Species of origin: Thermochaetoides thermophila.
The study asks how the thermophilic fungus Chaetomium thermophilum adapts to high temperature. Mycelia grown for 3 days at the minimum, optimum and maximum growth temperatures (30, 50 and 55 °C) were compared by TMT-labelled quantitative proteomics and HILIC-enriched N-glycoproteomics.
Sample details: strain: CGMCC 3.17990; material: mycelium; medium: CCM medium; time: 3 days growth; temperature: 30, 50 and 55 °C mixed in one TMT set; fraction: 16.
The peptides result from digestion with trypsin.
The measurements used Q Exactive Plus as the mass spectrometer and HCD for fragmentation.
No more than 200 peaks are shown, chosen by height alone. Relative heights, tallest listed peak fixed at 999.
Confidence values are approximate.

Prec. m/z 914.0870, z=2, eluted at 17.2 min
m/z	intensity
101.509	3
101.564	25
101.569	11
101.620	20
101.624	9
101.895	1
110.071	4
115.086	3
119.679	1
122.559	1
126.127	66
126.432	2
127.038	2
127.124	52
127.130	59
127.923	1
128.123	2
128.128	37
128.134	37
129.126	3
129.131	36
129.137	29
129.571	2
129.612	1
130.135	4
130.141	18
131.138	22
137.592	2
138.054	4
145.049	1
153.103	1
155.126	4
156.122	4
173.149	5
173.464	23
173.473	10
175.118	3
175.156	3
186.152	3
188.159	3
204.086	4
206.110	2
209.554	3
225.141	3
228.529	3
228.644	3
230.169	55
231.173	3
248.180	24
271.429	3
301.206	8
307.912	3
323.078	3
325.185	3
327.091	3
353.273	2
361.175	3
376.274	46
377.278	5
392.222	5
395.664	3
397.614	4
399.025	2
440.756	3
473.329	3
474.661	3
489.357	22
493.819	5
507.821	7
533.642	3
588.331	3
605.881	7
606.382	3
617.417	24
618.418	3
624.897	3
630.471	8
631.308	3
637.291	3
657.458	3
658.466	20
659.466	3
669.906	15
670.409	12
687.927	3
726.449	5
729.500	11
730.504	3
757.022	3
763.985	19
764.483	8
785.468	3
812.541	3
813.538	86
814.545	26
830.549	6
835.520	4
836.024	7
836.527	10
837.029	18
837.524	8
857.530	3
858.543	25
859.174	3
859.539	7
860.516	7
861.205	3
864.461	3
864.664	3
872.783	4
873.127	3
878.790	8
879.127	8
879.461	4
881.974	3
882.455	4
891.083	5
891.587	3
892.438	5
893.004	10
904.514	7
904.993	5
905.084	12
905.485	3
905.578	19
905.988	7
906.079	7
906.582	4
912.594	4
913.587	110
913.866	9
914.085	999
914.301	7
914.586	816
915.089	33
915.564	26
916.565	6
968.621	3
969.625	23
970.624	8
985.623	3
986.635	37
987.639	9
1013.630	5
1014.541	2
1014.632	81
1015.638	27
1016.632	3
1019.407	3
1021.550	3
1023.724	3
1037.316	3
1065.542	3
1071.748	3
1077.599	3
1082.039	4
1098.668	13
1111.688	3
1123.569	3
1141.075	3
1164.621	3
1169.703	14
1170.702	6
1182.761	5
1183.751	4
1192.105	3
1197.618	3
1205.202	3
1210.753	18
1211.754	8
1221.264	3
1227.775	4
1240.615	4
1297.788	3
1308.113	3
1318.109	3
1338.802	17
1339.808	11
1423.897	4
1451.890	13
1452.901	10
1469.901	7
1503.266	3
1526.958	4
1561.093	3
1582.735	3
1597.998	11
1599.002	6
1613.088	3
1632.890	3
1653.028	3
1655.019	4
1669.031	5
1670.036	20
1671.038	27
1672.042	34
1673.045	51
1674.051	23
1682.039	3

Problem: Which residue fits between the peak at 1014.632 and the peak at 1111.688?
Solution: The gap comes to 97.056. The residue that fits is proline (P), residue mass 97.053.

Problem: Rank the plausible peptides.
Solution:
#1 [TMT6plex]-AK[TMT6plex]AEGVPVQLK[TMT6plex]: 0.99

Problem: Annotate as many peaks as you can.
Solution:
126.127	tag reporter
127.124	tag reporter
127.130	tag reporter
128.123	tag reporter
128.128	tag reporter
128.134	tag reporter
129.126	tag reporter
129.131	tag reporter
129.137	tag reporter
130.135	tag reporter
130.141	tag reporter
131.138	tag reporter
230.169	intact tag
231.173	intact tag isotope
301.206	b1
325.185	internal PVQ
376.274	y1
377.278	y1 isotope
489.357	y2
507.821	b6++
605.881	b8++
606.382	b8++ isotope
617.417	y3
618.418	y3 isotope
630.471	a2
658.466	b2
659.466	b2 isotope
669.906	b9++
670.409	b9++ isotope
726.449	b10++
729.500	b3
730.504	b3 isotope
763.985	y10++
764.483	y10++ isotope
813.538	y5
814.545	y5 isotope
830.549	a4
858.543	b4
859.539	b4 isotope
905.084	prec-H2O++
905.578	prec-NH3++
906.079	prec-NH3++ isotope
906.582	prec-NH3++ 2nd isotope
914.085	prec++
914.586	prec++ isotope
915.089	prec++ 2nd isotope
969.625	y7
970.624	y7 isotope
986.635	a6
987.639	a6 isotope
1014.632	b6
1015.638	b6 isotope
1098.668	y8
1111.688	b7
1169.703	y9
1170.702	y9 isotope
1182.761	a8
1210.753	b8
1211.754	b8 isotope
1338.802	b9
1339.808	b9 isotope
1423.897	a10
1451.890	b10
1452.901	b10 isotope
1526.958	y10

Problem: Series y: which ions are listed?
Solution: y1, y2, y3, y5, y7, y8, y9 and y10.

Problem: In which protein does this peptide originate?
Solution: 60S ribosomal protein l21-like protein (CTHT_0011760, G0S0Z3, Chaetomium thermophilum), residues 119 to 129.